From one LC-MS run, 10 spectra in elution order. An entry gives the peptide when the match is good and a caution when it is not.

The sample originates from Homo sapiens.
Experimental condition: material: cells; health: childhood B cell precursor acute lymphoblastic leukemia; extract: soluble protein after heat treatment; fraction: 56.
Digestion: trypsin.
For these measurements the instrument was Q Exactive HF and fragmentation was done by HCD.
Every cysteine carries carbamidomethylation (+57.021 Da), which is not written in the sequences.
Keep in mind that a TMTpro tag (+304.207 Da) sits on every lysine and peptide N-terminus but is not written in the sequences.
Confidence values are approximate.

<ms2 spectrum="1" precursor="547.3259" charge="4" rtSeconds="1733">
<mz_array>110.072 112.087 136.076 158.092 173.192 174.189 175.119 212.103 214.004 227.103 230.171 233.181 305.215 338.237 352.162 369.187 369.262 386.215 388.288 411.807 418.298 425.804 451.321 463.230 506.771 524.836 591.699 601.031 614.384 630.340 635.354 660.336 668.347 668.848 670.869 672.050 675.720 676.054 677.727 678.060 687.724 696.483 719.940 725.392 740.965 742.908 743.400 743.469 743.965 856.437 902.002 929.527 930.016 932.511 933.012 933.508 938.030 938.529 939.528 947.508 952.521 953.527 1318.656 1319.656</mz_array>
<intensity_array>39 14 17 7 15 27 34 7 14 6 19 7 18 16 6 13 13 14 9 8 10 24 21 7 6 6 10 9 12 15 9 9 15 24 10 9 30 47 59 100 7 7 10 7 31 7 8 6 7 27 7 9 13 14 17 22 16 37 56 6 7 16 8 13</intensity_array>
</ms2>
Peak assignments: 112.087 imm(R-17), 158.092 y1-17, 175.119 y1, 305.215 cleaved tag, 369.187 y3-17, 369.262 b1^2, 386.215 y3, 425.804 b2^2, 506.771 y8^2, 630.340 y5, 668.347 y11^2, 668.848 y11^2 13C, 856.437 y7, 1318.656 y11-17, 1319.656 y11-17 13C
Top hit: KIPPERPEMLPNR picked at isotope +1, 0.99
Backbone bonds with an ion: 7 of 12 | Protein match: SH3 domain-containing kinase-binding protein 1 (SH3KBP1, Q96B97) | Protein positions: 363-375 | Species: Homo sapiens

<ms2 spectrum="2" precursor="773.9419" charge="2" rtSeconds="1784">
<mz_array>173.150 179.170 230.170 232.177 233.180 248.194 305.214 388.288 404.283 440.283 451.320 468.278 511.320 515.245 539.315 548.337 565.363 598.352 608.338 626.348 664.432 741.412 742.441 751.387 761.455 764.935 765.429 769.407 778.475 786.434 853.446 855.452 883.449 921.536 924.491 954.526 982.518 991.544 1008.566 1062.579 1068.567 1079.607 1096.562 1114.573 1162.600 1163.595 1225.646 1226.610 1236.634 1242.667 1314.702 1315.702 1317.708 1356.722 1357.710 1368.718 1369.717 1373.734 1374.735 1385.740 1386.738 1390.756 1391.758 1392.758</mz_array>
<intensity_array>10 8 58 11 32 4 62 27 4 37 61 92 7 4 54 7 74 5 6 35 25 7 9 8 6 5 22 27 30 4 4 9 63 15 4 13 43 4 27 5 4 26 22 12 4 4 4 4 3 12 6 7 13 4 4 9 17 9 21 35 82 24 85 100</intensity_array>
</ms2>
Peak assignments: 305.214 cleaved tag, 440.283 a1, 451.320 y1, 468.278 b1, 511.320 a2, 539.315 b2, 548.337 y2-17, 565.363 y2, 598.352 a3, 608.338 b3-18, 626.348 b3, 664.432 y3, 741.412 a4, 761.455 y4-17, 764.935 parent-18^2, 765.429 parent-17^2, 769.407 b4, 778.475 y4, 855.452 a5, 883.449 b5, 921.536 y5, 954.526 a6, 982.518 b6, 991.544 y6-17, 1008.566 y6, 1062.579 y7-17, 1068.567 a7, 1079.607 y7, 1096.562 b7
Top hit: YASE(me)NVNK, 0.90
Backbone bonds with an ion: 7 of 7

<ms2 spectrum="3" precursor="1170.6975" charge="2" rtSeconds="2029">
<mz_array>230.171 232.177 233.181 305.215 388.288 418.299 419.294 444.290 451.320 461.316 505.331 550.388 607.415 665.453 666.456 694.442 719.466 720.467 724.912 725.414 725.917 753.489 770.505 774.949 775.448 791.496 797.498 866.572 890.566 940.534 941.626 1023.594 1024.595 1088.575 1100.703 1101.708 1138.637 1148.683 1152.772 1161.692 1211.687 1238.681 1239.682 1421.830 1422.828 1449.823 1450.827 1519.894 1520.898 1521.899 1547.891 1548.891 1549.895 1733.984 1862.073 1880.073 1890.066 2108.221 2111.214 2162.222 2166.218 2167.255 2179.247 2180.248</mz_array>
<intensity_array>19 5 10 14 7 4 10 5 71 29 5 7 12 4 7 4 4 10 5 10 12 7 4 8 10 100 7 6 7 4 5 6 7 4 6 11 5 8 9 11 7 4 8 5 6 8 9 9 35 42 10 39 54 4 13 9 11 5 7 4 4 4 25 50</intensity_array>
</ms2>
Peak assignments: 305.215 cleaved tag, 451.320 y1, 461.316 b1, 550.388 y2, 607.415 y3, 694.442 y4, 724.912 b11^2, 725.414 b11^2 13C, 725.917 b11^2 13C2, 791.496 y5, 797.498 b5, 890.566 y6, 1023.594 b7, 1024.595 b7 13C, 1100.703 y8, 1101.708 y8 13C, 1238.681 b9, 1239.682 b9 13C, 1519.894 a12, 1520.898 a12 13C, 1521.899 a12 13C2, 1547.891 b12, 1548.891 b12 13C, 1549.895 b12 13C2
Top hit: RPPAAPENTPLVPSGVK picked at isotope +2, 0.95
Backbone bonds with an ion: 10 of 16 | Protein match: Protein PRRC2A (PRRC2A, P48634) | Protein positions: 124-140 | Species: Homo sapiens

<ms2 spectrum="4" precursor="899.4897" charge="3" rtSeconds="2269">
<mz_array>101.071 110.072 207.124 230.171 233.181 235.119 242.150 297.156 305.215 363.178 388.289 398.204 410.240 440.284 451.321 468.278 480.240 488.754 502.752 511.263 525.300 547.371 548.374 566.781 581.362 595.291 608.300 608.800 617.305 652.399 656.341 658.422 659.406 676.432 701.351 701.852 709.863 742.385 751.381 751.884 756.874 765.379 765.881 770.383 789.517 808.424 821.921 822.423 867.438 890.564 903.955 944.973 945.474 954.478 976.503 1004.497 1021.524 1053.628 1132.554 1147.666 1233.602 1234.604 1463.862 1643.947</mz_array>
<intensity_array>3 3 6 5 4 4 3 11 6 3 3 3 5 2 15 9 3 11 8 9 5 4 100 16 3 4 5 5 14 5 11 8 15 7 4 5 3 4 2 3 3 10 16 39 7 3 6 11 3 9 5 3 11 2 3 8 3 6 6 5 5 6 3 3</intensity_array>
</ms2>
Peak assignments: 101.071 imm(Q), 110.072 imm(H), 207.124 int. PH-28, 235.119 int. PH, 242.150 int. QL, 297.156 int. PAQ, 305.215 cleaved tag, 363.178 int. PHQ, 398.204 int. QTPA, 410.240 int. PAQL, 440.284 a1, 451.321 y1, 468.278 b1, 502.752 b6^2, 525.300 b2, 548.374 y2, 566.781 b7^2, 608.300 b8-18^2, 608.800 b8-18^2 13C, 617.305 b8^2, 656.341 b3, 658.422 y3-18, 659.406 y3-17, 676.432 y3, 701.351 b10^2, 701.852 b10^2 13C, 742.385 a4, 765.379 b11^2, 765.881 b11^2 13C, 770.383 b4, 789.517 y4, 821.921 b12^2, 822.423 b12^2 13C, 867.438 b5, 890.564 y5, 944.973 b14-18^2, 945.474 b14-18^2 13C, 976.503 a6, 1004.497 b6, 1053.628 y6, 1132.554 b7, 1233.602 b8, 1234.604 b8 13C
Top hit: YGMNPHQTPAQLYTLQPK picked at isotope +1, 0.85; else something else, 0.15
Backbone bonds with an ion: 16 of 17 | Protein match: Bifunctional purine biosynthesis protein ATIC (ATIC, P31939) | Protein positions: 208-225 | Species: Homo sapiens

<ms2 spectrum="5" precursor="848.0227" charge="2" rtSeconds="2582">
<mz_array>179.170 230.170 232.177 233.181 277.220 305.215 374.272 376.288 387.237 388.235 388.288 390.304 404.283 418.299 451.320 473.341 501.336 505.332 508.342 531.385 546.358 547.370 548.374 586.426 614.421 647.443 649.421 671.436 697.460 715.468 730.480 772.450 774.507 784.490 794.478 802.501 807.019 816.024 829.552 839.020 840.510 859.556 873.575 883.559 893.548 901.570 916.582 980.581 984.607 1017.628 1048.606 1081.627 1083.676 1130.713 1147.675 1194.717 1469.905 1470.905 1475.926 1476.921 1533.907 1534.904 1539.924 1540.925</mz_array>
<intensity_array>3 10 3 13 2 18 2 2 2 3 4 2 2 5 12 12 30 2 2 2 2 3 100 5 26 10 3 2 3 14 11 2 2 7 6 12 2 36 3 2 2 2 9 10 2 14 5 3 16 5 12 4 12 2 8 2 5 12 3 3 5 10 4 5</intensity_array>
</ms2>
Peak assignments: 305.215 cleaved tag, 374.272 a1, 451.320 y1, 473.341 a2, 501.336 b2, 548.374 y2, 586.426 a3, 614.421 b3, 647.443 y3, 697.460 b4-18, 715.468 b4, 730.480 y4-64, 774.507 a5, 784.490 b5-18, 794.478 y4, 802.501 b5, 816.024 parent-64^2, 829.552 y5-64, 839.020 parent-18^2, 873.575 a6, 883.559 b6-18, 893.548 y5, 901.570 b6, 916.582 y6-64, 980.581 y6, 984.607 b7-64, 1017.628 y7-64, 1048.606 b7, 1081.627 y7, 1083.676 b8-64, 1130.713 y8-64, 1147.675 b8, 1194.717 y8
Top hit: PVLTSVM(ox)VPK, 0.99
Backbone bonds with an ion: 8 of 9 | Protein match: Death-inducer obliterator 1 (DIDO1, Q9BTC0) | Protein positions: 1001-1010 | Species: Homo sapiens

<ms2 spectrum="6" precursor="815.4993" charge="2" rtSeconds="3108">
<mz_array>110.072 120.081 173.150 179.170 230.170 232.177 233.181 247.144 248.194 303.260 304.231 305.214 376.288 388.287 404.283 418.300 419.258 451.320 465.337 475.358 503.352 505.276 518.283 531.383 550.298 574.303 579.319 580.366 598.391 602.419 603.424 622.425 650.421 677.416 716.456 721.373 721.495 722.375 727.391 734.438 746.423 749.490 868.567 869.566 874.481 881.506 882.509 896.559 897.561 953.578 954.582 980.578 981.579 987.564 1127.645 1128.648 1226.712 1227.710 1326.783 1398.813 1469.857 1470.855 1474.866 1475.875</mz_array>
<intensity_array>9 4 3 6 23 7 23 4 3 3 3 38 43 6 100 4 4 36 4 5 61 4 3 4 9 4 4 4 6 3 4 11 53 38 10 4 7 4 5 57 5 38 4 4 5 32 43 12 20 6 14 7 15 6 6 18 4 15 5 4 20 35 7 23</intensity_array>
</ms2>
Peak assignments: no ion series assigned
Top hit: no reliable match

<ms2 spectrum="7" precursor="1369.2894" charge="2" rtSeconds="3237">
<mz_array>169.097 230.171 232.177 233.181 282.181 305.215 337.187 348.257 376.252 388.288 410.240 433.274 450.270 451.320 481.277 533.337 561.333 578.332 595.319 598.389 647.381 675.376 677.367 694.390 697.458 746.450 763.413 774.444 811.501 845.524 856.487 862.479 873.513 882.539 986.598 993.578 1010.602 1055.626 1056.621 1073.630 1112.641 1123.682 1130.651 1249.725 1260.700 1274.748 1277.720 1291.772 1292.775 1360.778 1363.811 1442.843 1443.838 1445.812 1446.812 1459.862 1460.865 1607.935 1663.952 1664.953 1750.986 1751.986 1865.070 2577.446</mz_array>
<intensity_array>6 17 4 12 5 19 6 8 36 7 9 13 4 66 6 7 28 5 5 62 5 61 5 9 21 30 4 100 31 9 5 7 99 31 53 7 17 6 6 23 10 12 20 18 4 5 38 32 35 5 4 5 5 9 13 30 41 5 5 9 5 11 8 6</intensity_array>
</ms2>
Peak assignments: 169.097 int. PA, 282.181 int. PAL, 305.215 cleaved tag, 337.187 int. PAPA, 348.257 a1, 376.252 b1, 410.240 int. PALQ, 433.274 b2, 450.270 int. PAPAL, 451.320 y1, 481.277 int. PALQA, 533.337 a3, 561.333 b3, 578.332 int. PAPALQ, 595.319 int. PALQAN, 598.389 y2, 647.381 a4, 675.376 b4, 697.458 y3, 746.450 a5, 774.444 b5, 811.501 y4, 856.487 b6-17, 873.513 b6, 882.539 y5, 986.598 b7, 993.578 y6-17, 1010.602 y6, 1055.626 b8-18, 1056.621 b8-18 13C, 1073.630 b8, 1112.641 b9-18, 1123.682 y7, 1130.651 b9, 1249.725 a10, 1260.700 b10-17, 1274.748 y9-17, 1277.720 b10, 1291.772 y9, 1292.775 y9 13C, 1442.843 y11-17, 1443.838 y11-17 13C, 1445.812 b12, 1446.812 b12 13C, 1459.862 y11, 1460.865 y11 13C, 1663.952 y13, 1664.953 y13 13C, 1750.986 y14, 1751.986 y14 13C
Top hit: AGQNVVLSGFPAPALQANVFK picked at isotope +1, 0.99
Backbone bonds with an ion: 18 of 20 | Protein match: BRD4-interacting chromatin-remodeling complex-associated protein (BICRA, Q9NZM4) | Protein positions: 405-425 | Species: Homo sapiens

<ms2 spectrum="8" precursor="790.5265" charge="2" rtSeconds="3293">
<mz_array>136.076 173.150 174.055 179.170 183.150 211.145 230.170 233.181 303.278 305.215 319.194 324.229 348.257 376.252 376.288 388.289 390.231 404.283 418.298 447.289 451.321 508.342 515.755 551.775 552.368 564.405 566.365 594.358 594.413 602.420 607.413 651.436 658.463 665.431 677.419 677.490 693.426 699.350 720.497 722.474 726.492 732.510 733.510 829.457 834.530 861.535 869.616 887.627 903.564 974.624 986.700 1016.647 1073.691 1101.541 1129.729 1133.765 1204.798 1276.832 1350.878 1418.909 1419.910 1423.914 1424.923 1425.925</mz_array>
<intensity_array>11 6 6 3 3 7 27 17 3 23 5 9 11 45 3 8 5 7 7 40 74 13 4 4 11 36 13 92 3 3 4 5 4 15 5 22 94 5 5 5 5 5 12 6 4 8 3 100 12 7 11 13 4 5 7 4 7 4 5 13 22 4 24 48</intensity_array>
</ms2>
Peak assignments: 183.150 int. PL-28, 211.145 int. PL, 305.215 cleaved tag, 324.229 int. PLL, 348.257 a1, 376.252 b1, 447.289 b2, 451.321 y1, 564.405 y2, 566.365 a3, 594.358 b3, 665.431 a4, 677.490 y3, 693.426 b4, 887.627 y5, 903.564 b6, 986.700 y6, 1016.647 b7, 1129.729 b8, 1133.765 y7, 1204.798 y8
Top hit: AAFVPLLLK, 0.99
Backbone bonds with an ion: 7 of 8 | Protein match: Condensin complex subunit 1 (NCAPD2, Q15021) | Protein positions: 1012-1020 | Species: Homo sapiens

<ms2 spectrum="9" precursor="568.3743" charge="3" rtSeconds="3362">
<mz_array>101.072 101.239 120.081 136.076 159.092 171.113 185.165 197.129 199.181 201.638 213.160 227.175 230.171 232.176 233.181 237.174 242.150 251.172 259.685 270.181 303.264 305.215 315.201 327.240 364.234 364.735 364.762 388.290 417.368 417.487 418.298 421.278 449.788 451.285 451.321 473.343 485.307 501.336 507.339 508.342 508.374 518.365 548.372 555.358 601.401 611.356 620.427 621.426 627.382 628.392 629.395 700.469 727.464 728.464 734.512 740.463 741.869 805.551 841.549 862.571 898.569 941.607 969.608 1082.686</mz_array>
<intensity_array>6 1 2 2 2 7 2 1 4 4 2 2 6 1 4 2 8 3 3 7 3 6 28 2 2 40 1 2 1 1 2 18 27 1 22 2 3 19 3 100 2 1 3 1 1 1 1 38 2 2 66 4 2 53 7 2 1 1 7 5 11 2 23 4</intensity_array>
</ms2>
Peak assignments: 101.072 imm(Q), 171.113 int. IG, 185.165 int. VI-28, 199.181 int. LI-28, 213.160 int. VI, 227.175 int. LI, 242.150 int. IGA, 270.181 int. VIG, 305.215 cleaved tag, 451.321 y1, 473.343 a2, 501.336 b2, 508.342 y2, 601.401 a3, 621.426 y3, 629.395 b3, 700.469 a4, 728.464 b4, 734.512 y4, 805.551 y5, 841.549 b5, 862.571 y6, 898.569 b6, 941.607 a7, 969.608 b7, 1082.686 b8
Top hit: PVQVIGALIGK, 0.99
Backbone bonds with an ion: 9 of 10 | Protein match: COP9 signalosome complex subunit 6 (COPS6, Q7L5N1) | Protein positions: 65-75 | Species: Homo sapiens

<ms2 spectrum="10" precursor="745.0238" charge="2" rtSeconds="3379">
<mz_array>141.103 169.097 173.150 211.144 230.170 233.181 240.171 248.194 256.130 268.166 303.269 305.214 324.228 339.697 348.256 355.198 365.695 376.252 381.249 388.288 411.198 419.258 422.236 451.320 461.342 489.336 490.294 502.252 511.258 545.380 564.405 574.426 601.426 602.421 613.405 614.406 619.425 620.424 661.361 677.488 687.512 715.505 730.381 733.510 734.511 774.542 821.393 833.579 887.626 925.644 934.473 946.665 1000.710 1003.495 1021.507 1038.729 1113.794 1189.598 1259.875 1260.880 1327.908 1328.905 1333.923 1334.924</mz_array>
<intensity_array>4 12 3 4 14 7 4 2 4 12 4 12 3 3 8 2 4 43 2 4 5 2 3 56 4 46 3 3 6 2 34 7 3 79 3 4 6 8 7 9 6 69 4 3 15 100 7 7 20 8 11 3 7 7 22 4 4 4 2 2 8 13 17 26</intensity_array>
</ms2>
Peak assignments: 211.144 int. LP, 305.214 cleaved tag, 324.228 int. LLP, 348.256 a1, 376.252 b1, 451.320 y1, 461.342 a2, 489.336 b2, 564.405 y2, 574.426 a3, 602.421 b3, 677.488 y3, 687.512 a4, 715.505 b4, 774.542 y4, 887.626 y5, 925.644 b6, 1000.710 y6, 1038.729 b7, 1113.794 y7
Top hit: ALLLPLLK, 0.99
Backbone bonds with an ion: 7 of 7 | Protein match: Translation initiation factor eIF2B subunit epsilon (EIF2B5, Q13144) | Protein positions: 619-626 | Species: Homo sapiens